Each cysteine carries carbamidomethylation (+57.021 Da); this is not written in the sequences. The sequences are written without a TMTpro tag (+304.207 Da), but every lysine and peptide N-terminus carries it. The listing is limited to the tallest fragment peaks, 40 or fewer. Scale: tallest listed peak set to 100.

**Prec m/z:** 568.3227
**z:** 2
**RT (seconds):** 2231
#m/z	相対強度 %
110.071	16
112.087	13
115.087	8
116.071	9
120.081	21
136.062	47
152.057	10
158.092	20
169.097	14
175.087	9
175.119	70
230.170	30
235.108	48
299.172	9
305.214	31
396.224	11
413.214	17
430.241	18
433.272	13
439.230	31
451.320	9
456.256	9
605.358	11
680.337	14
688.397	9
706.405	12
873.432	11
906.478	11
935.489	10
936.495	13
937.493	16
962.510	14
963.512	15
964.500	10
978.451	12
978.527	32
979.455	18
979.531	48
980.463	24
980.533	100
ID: QATTPASR [very high]
Elemental formula: C41[13C]7H83N13[15N]2O16 | Calculated monoisotopic mass: 1134.6318 Da | Precursor mass error: -0.8 ppm | Cleavages seen: 4 of 7 | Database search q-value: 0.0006 | Source protein: Histone-lysine N-methyltransferase 2A (KMT2A, Q03164) | Observed mass: 1134.631 Da
Fragment assignments: 112.09 = imm(R-NH3); 158.09 = y1-NH3; 175.12 = y1; 305.21 = tag ion; 413.21 = y4-NH3; 430.24 = y4; 433.27 = b1; 605.36 = b3; 688.40 = b4-H2O; 706.41 = b4

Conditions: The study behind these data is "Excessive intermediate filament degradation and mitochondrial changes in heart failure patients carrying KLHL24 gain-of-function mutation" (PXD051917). Source organism: Homo sapiens. Cardiomyocytes were lysed in SDS, reduced, alkylated, digested with trypsin, labelled with TMTpro, pooled and split into 20 high-pH fractions. FFPE heart tissue was digested label-free. Both were run on nanoLC C18 with Orbitrap Exploris 480 DDA. Proteolysis: trypsin. Spectra from Orbitrap Exploris 480, fragmentation method HCD.